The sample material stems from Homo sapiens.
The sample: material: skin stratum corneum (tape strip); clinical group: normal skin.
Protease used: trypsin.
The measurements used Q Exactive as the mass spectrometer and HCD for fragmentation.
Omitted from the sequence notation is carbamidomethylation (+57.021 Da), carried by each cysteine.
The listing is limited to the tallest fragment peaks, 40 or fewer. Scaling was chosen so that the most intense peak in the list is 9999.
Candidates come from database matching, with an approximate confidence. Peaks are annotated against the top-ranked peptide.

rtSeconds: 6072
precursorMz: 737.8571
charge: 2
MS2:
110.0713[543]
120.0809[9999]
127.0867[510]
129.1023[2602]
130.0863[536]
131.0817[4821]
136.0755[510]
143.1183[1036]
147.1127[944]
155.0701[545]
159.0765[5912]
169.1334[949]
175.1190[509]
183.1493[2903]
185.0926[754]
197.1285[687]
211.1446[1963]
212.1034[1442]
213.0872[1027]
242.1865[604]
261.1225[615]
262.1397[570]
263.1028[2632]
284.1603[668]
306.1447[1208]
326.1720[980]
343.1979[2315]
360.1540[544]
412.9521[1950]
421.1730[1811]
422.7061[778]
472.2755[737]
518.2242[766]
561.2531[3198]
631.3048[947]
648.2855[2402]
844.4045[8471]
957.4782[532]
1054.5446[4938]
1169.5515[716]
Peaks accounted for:
mz,ion
120.0809,Imm-F
129.1023,y1-18
130.0863,y1-17
131.0817,a2
147.1127,y1
159.0765,b2
169.1334,PV-28 internal
183.1493,PL-28 internal
185.0926,SP internal
197.1285,PV internal
211.1446,PL internal
213.0872,DP internal
262.1397,y2
263.1028,FD internal
284.1603,PVS internal
306.1447,b3
326.1720,DPL internal
360.1540,FDP internal
421.1730,b4
422.7061,y8(2+)
518.2242,b5
561.2531,y5
631.3048,b6
648.2855,y6
844.4045,y8
957.4782,y9
1054.5446,y10
Putative peptide: SAFDPLPVSPSDDK
Reliability: confident, 99%
Monoisotopic mass: 1473.6987 Da; Precursor error: +0.6 ppm; Cleavages seen: 9 of 13; Protein: N-fatty-acyl-amino acid synthase/hydrolase PM20D1 (PM20D1, Q6GTS8); Position in protein: 392-405; Organism: Homo sapiens; Observed mass: 1473.700 Da; Cleavage: one end was not made by the enzyme